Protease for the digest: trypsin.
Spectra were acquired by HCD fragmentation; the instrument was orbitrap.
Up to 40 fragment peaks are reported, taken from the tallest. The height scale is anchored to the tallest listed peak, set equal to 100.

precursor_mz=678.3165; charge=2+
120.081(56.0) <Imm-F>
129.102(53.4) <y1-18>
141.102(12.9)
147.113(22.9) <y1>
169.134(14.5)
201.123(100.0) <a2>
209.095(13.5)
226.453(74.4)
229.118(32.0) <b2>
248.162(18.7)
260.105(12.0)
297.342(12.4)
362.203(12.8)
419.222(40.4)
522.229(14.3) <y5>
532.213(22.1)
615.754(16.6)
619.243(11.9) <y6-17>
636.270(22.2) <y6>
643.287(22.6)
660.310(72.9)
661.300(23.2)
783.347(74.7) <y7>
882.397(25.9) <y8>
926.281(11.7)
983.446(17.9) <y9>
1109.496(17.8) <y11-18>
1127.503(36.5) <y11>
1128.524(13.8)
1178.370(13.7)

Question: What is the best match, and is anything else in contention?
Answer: DLSGTVFNTGGC(+57.02)K
Confidence: secure, 99%
Lower-ranked matches: none found